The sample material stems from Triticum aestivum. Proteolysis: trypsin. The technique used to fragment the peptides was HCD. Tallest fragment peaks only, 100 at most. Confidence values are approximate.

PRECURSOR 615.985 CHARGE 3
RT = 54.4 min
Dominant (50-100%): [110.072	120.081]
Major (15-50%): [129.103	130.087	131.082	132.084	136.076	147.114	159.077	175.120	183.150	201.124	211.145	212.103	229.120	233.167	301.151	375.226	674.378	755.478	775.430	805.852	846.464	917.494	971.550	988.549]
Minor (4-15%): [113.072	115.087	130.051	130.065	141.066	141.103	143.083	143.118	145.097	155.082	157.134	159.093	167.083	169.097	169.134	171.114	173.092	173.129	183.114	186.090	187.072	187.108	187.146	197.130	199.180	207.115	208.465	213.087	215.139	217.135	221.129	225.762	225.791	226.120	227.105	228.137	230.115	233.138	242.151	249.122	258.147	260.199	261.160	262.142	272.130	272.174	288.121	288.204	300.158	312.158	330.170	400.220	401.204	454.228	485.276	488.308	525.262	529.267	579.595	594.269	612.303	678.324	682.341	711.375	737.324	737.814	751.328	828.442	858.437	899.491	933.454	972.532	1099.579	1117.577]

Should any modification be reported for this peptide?
No modifications to list.

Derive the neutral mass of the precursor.
Computed: 1844.933 Da. Method: (m/z − 1.00728) × 3.

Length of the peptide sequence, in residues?
Its length is 19 residues.

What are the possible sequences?
ASAAVETVEAAATGELLDK (prob. 0.99)

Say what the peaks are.
ion	m/z
y1	147.114
y2	262.142
y3	375.226
y4	488.308
y6	674.378
y7	775.430
y8	846.464
y9	917.494
y10	988.549
y11	1117.577
b2	159.077
b3	230.115
b4	301.151
b5	400.220
b6	529.267
b9	858.437
y1-H2O	129.103
y1-NH3	130.087
y8-H2O	828.442
y9-H2O	899.491
y11-H2O	1099.579
b2-H2O	141.066
b3-H2O	212.103
b7-H2O	612.303
b8-H2O	711.375
a2	131.082
internal AAV	242.151
internal TGE	288.121
internal AVE	300.158
internal VET-H2O	312.158
internal VET	330.170
internal AVET	401.204

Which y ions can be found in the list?
y1, y2, y3, y4, y6, y7, y8, y9, y10 and y11.

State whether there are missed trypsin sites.
None present.